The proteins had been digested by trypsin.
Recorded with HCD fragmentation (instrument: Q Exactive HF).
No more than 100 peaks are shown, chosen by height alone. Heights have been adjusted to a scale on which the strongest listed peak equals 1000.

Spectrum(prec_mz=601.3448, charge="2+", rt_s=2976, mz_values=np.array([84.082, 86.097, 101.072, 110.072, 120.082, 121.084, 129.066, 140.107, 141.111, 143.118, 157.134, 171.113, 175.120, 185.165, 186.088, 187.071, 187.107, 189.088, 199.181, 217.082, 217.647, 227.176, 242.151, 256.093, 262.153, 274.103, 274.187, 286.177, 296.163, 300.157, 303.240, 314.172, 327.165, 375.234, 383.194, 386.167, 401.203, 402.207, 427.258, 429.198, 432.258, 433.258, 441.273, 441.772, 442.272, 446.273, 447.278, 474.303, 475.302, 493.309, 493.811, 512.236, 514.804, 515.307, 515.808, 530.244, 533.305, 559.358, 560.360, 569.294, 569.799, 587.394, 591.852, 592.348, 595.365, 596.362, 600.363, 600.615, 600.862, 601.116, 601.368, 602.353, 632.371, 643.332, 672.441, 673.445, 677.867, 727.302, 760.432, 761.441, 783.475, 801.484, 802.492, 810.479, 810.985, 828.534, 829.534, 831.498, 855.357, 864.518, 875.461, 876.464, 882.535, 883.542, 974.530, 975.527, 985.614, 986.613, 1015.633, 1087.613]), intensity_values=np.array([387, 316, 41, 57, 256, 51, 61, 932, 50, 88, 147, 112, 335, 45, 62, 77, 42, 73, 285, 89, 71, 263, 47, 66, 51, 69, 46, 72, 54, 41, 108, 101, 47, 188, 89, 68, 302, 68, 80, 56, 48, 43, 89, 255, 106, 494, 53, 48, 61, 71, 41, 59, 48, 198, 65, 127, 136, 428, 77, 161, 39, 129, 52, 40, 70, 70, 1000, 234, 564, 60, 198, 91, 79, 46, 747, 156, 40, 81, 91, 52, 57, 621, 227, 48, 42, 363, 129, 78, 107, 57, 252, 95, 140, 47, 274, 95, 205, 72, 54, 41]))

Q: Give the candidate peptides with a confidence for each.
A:
  TDK[+56.0262]ELIATVR [90%]

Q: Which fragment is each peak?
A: 86.097 = immonium L/I, 175.120 = y(1), 189.088 = a(2), 217.082 = b(2), 274.187 = y(2), 286.177 = IAT internal, 375.234 = y(3), 383.194 = b(3)-H2O, 401.203 = b(3), 402.207 = b(3) iso1, 427.258 = K[+56.0262]EL internal, 429.198 = DK[+56.0262]E internal, 446.273 = y(4), 447.278 = y(4) iso1, 493.309 = y(8)++, 493.811 = y(8)++ iso1, 512.236 = b(4)-H2O, 530.244 = b(4), 559.358 = y(5), 560.360 = y(5) iso1, 643.332 = b(5), 672.441 = y(6), 673.445 = y(6) iso1, 783.475 = y(7)-H2O, 801.484 = y(7), 802.492 = y(7) iso1, 985.614 = y(8), 986.613 = y(8) iso1

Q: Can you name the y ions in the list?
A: y1, y2, y3, y4, y5, y6, y7 and y8.